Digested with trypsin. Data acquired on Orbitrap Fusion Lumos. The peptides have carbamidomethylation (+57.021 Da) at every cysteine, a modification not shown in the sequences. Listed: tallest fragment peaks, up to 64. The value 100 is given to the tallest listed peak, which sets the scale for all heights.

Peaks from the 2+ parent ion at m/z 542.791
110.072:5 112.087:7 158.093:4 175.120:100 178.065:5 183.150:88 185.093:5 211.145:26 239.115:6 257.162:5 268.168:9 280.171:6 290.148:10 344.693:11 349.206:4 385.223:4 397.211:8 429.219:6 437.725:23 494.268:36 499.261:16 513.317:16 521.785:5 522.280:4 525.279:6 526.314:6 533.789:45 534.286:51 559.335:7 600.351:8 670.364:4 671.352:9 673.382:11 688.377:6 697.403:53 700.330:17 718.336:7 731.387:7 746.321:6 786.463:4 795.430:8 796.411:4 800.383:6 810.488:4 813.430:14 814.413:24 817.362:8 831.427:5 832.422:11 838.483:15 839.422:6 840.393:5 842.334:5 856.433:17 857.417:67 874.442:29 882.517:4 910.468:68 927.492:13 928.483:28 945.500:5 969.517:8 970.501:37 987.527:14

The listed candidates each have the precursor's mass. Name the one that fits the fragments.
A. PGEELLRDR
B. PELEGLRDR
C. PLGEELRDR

Best fit: C
Matches (b and y ions) = 8 for A, 8 for B and 14 for C.

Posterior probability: 0.99
Interpreted peaks: {"175.120": "y1", "290.148": "y2", "559.335": "y4", "280.171": "y4 2+", "688.377": "y5", "344.693": "y5 2+", "874.442": "y7", "437.725": "y7 2+", "987.527": "y8", "494.268": "y8 2+", "211.145": "b2", "268.168": "b3", "397.211": "b4", "910.468": "b8", "158.093": "y1-NH3", "429.219": "y3-NH3", "670.364": "y5-H2O", "671.352": "y5-NH3", "856.433": "y7-H2O", "857.417": "y7-NH3", "969.517": "y8-H2O", "970.501": "y8-NH3", "183.150": "a2", "533.789": "prec-H2O 2+", "534.286": "prec-NH3 2+", "385.223": "int(LRD)", "112.087": "imm(R-NH3)"}